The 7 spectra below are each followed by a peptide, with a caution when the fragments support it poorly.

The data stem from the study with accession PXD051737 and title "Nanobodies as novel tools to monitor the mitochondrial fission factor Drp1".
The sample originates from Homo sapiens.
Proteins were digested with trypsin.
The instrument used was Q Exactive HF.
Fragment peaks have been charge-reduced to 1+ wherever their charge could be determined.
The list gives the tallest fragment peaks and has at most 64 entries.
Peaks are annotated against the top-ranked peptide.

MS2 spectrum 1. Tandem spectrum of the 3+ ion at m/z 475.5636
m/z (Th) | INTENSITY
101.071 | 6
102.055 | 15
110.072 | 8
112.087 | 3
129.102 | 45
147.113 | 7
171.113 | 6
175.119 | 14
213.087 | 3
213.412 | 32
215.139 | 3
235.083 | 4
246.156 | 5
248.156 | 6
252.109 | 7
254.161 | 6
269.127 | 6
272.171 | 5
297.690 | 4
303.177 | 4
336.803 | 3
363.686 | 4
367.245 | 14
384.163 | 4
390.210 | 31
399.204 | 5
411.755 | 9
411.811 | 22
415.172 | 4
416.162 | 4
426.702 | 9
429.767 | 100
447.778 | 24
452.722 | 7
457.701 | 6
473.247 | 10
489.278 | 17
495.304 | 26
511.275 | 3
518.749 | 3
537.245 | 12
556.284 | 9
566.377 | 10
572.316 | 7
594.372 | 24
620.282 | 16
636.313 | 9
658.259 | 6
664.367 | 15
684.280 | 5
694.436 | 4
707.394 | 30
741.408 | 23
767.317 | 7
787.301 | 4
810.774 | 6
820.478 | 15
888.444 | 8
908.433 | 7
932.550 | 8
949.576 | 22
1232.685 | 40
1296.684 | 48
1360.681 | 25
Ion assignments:
175.119 y1
246.156 y2
390.210 y4
684.280 y6
416.162 y7^2+
254.161 b2
367.245 b3
495.304 b4
248.156 b4^2+
594.372 b5
297.690 b5^2+
741.408 b6
452.722 b7^2+
767.317 y7-CH4SO
384.163 y7-CH4SO^2+
566.377 a5
101.071 imm(Q)
112.087 imm(R-NH3)
Call: RPIQVM[+15.9949]M[+31.9898]MGSAR
Assignment confidence: leaning, 70%
Lower-ranked matches: RPIQVMM[+31.9898]M[+15.9949]GSAR [doubtful, 15%]; RPIQVM[+15.9949]MM[+31.9898]GSAR [doubtful, 5%]
Localization is not certain.

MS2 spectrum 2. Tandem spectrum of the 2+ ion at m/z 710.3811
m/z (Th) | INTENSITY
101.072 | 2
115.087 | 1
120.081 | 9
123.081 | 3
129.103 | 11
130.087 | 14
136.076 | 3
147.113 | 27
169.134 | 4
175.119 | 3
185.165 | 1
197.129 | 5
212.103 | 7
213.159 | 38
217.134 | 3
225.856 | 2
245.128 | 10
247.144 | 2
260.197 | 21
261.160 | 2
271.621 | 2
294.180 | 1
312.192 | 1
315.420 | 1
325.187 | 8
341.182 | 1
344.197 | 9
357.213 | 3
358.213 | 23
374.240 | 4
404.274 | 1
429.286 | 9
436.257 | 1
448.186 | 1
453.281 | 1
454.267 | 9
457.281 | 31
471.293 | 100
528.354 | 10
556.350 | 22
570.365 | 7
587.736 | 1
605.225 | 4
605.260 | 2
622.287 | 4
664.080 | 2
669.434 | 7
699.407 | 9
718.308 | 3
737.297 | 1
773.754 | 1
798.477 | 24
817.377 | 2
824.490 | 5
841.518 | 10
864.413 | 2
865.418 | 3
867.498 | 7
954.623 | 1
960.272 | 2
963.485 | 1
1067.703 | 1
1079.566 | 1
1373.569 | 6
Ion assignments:
147.113 y1
260.197 y2
374.240 y3
471.293 y4
622.287 y5
864.413 y7
963.485 y8
197.129 b2
344.197 b3
457.281 b4
556.350 b5
669.434 b6
798.477 b7
129.103 y1-H2O
130.087 y1-NH3
357.213 y3-NH3
453.281 y4-H2O
454.267 y4-NH3
605.260 y5-NH3
169.134 a2
429.286 a4
528.354 a5
185.165 int LV-CO
212.103 int PN
213.159 int LV
217.134 int PF-CO
245.128 int PF
261.160 int FL
325.187 int PNL
358.213 int PFL
570.365 int PFLVL
699.407 int PFLVLE
120.081 imm(F)
Call: VPFLVLEC[+47.9847]PNLK
Assignment confidence: fairly confident, 90%
Matched intensity: 85%
Backbone bonds with an ion: 10 of 11
Residues whose order the peaks leave open: V1-P2

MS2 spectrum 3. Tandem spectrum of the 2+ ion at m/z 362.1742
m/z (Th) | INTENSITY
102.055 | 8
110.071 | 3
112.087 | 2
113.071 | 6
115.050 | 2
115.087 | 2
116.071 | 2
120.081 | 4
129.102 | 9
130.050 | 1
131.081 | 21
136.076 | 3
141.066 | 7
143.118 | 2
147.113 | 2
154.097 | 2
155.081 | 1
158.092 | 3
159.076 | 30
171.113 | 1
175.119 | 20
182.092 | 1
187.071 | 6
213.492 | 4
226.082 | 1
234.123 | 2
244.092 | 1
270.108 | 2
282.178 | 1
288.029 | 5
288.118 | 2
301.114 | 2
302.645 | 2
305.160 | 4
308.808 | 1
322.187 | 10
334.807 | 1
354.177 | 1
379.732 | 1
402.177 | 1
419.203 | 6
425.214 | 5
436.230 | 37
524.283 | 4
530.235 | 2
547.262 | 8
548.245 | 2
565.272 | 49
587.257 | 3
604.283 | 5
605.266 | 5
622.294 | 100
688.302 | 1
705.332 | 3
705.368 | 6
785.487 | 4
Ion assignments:
175.119 y1
565.272 y5
622.294 y6
159.076 b2
158.092 y1-NH3
548.245 y5-NH3
605.266 y6-NH3
141.066 b2-H2O
402.177 b5-H2O
131.081 a2
115.050 int GG
112.087 imm(R-NH3)
120.081 imm(F)
Call: TGGGFQ[+0.9840]R
Assignment confidence: fairly confident, 90%
Matched intensity: 59%
Backbone bonds with an ion: 3 of 6
Residues whose order the peaks leave open: G3-Q6

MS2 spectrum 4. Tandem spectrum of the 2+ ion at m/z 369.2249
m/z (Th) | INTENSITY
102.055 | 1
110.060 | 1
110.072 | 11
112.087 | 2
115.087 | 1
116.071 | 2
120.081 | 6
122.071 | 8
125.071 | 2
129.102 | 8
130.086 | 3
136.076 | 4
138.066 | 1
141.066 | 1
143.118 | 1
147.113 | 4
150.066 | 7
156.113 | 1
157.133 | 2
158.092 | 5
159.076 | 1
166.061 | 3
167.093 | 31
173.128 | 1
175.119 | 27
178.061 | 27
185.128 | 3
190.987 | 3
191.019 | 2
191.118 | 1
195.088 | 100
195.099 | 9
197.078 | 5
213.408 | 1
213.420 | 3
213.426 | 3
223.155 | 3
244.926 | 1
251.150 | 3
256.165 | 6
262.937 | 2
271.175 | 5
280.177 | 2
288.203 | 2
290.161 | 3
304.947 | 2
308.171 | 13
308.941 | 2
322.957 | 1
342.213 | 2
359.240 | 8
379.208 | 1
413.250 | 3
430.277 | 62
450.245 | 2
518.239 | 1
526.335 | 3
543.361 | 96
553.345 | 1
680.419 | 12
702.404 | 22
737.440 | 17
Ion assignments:
175.119 y1
288.203 y2
359.240 y3
430.277 y4
543.361 y5
680.419 y6
195.088 b2
308.171 b3
379.208 b4
450.245 b5
158.092 y1-NH3
271.175 y2-NH3
342.213 y3-NH3
413.250 y4-NH3
526.335 y5-NH3
290.161 b3-H2O
167.093 a2
280.177 a3
737.440 precursor
157.133 int IA-CO
185.128 int IA
223.155 int HI-CO
251.150 int HI
256.165 int IAA
110.072 imm(H)
112.087 imm(R-NH3)
Call: GHIAALR
Assignment confidence: confident, 99%
Matched intensity: 74%
Backbone bonds with an ion: 6 of 6
Residues whose order the peaks leave open: none

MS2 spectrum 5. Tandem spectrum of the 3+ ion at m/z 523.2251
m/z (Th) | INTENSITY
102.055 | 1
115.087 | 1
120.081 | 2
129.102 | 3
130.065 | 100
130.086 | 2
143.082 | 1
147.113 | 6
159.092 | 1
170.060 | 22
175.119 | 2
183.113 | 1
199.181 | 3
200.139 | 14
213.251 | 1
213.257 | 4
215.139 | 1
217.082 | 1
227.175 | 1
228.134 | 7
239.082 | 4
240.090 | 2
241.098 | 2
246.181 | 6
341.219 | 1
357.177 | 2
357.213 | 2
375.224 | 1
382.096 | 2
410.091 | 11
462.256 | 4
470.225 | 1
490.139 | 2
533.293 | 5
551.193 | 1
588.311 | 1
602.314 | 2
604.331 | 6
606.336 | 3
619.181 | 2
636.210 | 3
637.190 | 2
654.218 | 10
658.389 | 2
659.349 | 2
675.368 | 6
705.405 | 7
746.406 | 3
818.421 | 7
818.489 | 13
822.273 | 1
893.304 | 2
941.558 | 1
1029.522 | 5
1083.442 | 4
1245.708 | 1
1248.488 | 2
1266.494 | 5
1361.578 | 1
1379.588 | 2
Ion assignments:
147.113 y1
246.181 y2
375.224 y3
462.256 y4
533.293 y5
604.331 y6
675.368 y7
746.406 y8
228.134 b2
410.091 b3
893.304 b7
129.102 y1-H2O
130.086 y1-NH3
357.213 y3-H2O
200.139 a2
382.096 a3
102.055 imm(E)
159.092 imm(W)
Call: NLEPEWAAAASEVK, carrying an iron(III) ion in place of three protons (+52.911 Da) at an undetermined site
Assignment confidence: fairly confident, 90%

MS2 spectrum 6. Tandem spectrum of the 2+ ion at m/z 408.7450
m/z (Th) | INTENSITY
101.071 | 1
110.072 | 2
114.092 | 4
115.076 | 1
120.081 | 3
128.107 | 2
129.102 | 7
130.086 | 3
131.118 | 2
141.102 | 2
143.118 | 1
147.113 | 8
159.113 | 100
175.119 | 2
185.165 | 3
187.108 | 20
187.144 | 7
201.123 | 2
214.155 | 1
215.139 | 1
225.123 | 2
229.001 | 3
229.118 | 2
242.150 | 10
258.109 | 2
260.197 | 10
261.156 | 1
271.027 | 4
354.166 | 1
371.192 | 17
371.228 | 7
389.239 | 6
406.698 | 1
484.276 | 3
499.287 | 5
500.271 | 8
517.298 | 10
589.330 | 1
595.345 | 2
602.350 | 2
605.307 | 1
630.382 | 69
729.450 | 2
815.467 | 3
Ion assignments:
147.113 y1
260.197 y2
389.239 y3
517.298 y4
630.382 y5
729.450 y6
187.108 b2
129.102 y1-H2O
130.086 y1-NH3
371.228 y3-H2O
499.287 y4-H2O
500.271 y4-NH3
159.113 a2
214.155 int LQ-CO
242.150 int LQ
258.109 int QE
371.192 int LQE
484.276 int LQEL
101.071 imm(Q)
Call: SVLQELK
Assignment confidence: confident, 99%
Matched intensity: 84%
Backbone bonds with an ion: 6 of 6
Specificity: one end was not made by the enzyme
Residues whose order the peaks leave open: none

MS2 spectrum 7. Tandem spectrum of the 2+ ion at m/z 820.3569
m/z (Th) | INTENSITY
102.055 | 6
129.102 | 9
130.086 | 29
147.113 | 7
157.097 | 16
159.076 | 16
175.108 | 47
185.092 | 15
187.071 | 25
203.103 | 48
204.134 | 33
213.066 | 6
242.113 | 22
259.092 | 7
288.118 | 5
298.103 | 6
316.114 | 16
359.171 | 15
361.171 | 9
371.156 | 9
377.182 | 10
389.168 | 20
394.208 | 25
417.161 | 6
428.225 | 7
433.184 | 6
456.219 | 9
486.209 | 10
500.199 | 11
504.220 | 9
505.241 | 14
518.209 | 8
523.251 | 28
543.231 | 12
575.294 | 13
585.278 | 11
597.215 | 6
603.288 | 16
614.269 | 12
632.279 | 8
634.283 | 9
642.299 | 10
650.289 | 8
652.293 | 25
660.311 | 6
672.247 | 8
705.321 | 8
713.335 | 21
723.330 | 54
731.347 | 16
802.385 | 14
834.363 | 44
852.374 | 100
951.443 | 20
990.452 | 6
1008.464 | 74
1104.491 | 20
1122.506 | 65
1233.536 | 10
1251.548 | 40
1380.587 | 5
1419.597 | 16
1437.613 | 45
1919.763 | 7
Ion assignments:
147.113 y1
204.134 y2
394.208 y3
523.251 y4
652.293 y5
723.330 y6
852.374 y7
951.443 y8
1008.464 y9
1122.506 y10
1251.548 y11
1380.587 y12
1437.613 y13
203.103 b2
389.168 b4
518.209 b5
129.102 y1-H2O
130.086 y1-NH3
377.182 y3-NH3
505.241 y4-H2O
634.283 y5-H2O
705.321 y6-H2O
834.363 y7-H2O
990.452 y9-H2O
1104.491 y10-H2O
1233.536 y11-H2O
1419.597 y13-H2O
185.092 b2-H2O
242.113 b3-H2O
371.156 b4-H2O
500.199 b5-H2O
672.247 b7-NH3
175.108 a2
361.171 a4
157.097 int GV
159.076 int TG
187.071 int GE
259.092 int EE
288.118 int TGE
298.103 int GEE-H2O
316.114 int GEE
417.161 int TGEE
102.055 imm(E)
Call: TTGEENGVEAEEW[+3.9949]GK
Assignment confidence: fairly confident, 90%
Matched intensity: 82%
Backbone bonds with an ion: 13 of 14
Residues whose order the peaks leave open: none